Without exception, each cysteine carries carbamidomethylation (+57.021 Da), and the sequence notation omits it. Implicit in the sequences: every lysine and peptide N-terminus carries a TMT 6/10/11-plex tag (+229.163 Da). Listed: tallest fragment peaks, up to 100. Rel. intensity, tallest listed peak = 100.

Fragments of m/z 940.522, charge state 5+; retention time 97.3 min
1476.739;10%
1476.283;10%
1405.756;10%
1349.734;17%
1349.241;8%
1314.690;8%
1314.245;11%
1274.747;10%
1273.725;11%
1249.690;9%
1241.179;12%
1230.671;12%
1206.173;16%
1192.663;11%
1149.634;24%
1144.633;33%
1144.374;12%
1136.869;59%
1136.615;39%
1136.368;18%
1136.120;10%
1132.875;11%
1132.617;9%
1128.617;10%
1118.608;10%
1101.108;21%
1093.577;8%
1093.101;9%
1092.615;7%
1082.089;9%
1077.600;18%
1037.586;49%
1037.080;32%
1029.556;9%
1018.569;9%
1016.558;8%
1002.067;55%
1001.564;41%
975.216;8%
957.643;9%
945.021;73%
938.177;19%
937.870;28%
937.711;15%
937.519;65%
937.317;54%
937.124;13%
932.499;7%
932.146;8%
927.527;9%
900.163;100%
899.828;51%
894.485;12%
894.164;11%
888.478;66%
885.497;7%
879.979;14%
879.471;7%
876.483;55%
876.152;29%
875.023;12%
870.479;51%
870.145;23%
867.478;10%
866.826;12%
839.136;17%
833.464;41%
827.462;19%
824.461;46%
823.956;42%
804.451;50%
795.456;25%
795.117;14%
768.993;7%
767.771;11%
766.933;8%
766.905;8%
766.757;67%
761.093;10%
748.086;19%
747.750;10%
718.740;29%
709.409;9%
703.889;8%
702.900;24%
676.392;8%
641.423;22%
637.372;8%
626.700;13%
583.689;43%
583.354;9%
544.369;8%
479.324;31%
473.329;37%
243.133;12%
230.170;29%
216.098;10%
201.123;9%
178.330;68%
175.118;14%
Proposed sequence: IVKPN[Ammonia-loss]GEKPDEFESGISQALLELEMNSDLKAQLR
ID confidence: moderate, 65%
Lower-ranked matches: something unlisted (very low, 35%)
Measured neutral mass: 4697.574 Da
Peak annotations: y1 175.118 | y6 957.643 | y6++ 479.324 | y9 1273.725 | y9++ 637.372 | y10++ 702.900 | y12++ 823.956 | y13++ 888.478 | y14++ 945.021 | y15++ 1001.564 | y16++ 1037.080 | y17++ 1101.108 | y18++ 1144.633 | b8++ 768.993 | b10++ 875.023 | b10+++ 583.689 | b11+++ 626.700 | b13++ 1077.600 | b13+++ 718.740 | b14+++ 747.750 | b15++ 1149.634 | b15+++ 766.757 | b16++ 1206.173 | b16+++ 804.451 | b17++ 1249.690 | b17+++ 833.464 | b18+++ 876.152 | b19++ 1349.241 | b19+++ 899.828 | b20+++ 937.519 | b21+++ 975.216 | y13-H2O++ 879.471 | y13-NH3++ 879.979 | y17-NH3++ 1092.615 | y18-NH3++ 1136.120 | y19-NH3++ 1192.663 | b17-NH3++ 1241.179 | parent-NH3^5 937.124 | int IS 201.123 | int SQ 216.098 | int LE 243.133 | intact tag 230.170 | b14+++ isotope 748.086 | y12++ isotope 824.461 | b18+++ isotope 876.483 | b19+++ isotope 900.163 | parent-NH3^5 isotope 937.317 | y15++ isotope 1002.067 | y16++ isotope 1037.586 | b19++ isotope 1349.734

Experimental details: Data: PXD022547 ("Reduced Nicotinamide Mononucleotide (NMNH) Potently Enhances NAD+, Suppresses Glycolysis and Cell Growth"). The sample was prepared from Homo sapiens. Recorded for this sample: material: cultured cells. The digesting enzyme was trypsin. Fragment spectra were generated by HCD and measured on Orbitrap Fusion Lumos.